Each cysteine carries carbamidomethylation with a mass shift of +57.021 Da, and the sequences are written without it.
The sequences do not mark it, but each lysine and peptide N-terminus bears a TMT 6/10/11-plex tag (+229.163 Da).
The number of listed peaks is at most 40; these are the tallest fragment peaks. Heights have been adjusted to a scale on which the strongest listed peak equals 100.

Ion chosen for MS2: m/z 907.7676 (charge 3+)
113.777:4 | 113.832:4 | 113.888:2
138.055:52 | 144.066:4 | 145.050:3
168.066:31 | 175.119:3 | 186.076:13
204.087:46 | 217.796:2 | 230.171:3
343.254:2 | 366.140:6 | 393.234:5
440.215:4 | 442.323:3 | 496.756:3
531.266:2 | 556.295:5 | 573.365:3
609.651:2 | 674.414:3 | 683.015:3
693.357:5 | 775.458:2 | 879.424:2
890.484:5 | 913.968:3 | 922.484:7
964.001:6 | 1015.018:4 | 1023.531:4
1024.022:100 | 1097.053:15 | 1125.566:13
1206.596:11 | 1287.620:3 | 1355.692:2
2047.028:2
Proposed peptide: YYHGELSYLN(+876.32)VTR picked at isotope +1 - strong, 90%
Modified residues: an N-glycan of composition HexNAc2Hex2Fuc1 on N10
Monoisotopic mass: 2719.2690 Da
Explained intensity: 87%
Bonds covered: 7 of 12
Source protein: Cathepsin D (Ctsd, P24268)
Position in protein: 249-261
Organism: Rattus norvegicus
Neutral mass: 2720.281 Da (M+1 peak)
Peak labels: 138.06 [ox HexNAc fragment], 144.07 [ox HexNAc fragment], 168.07 [ox HexNAc-2H2O], 175.12 [y1], 186.08 [ox HexNAc-H2O], 204.09 [ox HexNAc], 230.17 [cleaved tag], 366.14 [ox HexHexNAc], 393.23 [b1], 440.22 [b5²⁺], 496.76 [b6²⁺], 531.27 [b7-H2O²⁺], 556.30 [b2], 683.02 [Y1³⁺], 693.36 [b3], 879.42 [b5], 922.48 [Y0²⁺], 1024.02 [Y1²⁺], 1097.05 [Y1+Fuc²⁺], 1125.57 [Y2²⁺], 1206.60 [Y3²⁺], 1287.62 [Y4²⁺], 1355.69 [b9], 2047.03 [Y1]

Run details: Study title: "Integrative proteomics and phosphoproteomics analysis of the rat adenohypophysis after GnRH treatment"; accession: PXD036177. The sample was obtained from Rattus norvegicus. Recorded for this sample: material: adenohypophysis; multiplexed conditions: negative control and GnRH (gonadorelin) treated. Enzyme: trypsin. MS/MS on Q Exactive HF, fragmentation by HCD.